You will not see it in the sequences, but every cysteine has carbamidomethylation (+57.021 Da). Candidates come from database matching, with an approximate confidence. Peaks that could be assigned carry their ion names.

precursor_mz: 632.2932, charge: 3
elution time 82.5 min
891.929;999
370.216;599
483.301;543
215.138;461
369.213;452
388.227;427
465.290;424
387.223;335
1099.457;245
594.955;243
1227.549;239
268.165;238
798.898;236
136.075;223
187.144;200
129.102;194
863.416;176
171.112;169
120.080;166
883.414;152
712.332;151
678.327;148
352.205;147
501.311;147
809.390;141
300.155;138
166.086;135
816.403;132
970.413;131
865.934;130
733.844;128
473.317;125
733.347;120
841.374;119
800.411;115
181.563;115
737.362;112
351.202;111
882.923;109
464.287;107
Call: no peptide assigned

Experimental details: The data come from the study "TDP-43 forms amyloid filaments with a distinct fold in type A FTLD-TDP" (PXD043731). Taxon: Homo sapiens. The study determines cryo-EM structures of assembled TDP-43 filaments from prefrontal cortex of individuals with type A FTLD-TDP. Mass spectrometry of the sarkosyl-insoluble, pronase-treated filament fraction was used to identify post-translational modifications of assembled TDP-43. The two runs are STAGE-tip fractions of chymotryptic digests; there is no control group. Cleavage enzyme: chymotrypsin. Tandem mass spectra were obtained on Orbitrap Eclipse by means of HCD fragmentation.